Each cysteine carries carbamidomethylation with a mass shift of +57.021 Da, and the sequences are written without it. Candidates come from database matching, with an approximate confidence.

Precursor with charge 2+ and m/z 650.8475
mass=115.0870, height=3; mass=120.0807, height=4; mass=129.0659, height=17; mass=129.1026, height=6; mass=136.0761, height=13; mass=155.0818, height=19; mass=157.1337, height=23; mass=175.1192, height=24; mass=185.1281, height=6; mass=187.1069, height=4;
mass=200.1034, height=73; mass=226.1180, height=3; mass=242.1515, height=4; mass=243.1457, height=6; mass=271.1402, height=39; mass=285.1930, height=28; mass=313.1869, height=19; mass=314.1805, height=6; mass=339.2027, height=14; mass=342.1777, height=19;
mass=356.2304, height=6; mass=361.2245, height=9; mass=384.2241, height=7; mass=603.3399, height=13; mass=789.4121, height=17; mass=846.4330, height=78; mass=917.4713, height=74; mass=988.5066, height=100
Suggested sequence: AGAIAAGGELESVR
How sure: 99%
Runners-up: none in contention
Molecular formula: C54H93N17O20; Explained intensity: 76%; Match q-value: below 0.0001; Neutral mass: 1299.680 Da; Residues the ladder does not order: A1-G2, G8-V13
Marked peaks: 129.0659 (b2), 157.1337 (AI-CO internal), 175.1192 (y1), 185.1281 (AI internal), 187.1069 (SV internal), 200.1034 (b3), 242.1515 (GAI internal), 285.1930 (a4), 313.1869 (b4), 356.2304 (a5), 384.2241 (b5), 789.4121 (y7), 846.4330 (y8), 917.4713 (y9), 988.5066 (y10)

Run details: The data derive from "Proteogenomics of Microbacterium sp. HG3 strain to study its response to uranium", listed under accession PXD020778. Organism of origin: Microbacterium sp. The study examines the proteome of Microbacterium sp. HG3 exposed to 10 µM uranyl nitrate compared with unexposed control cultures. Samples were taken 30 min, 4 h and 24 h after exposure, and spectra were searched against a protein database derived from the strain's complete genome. Sample details: strain: HG3. Peptides were produced with trypsin as the protease. The instrument used was Q Exactive HF.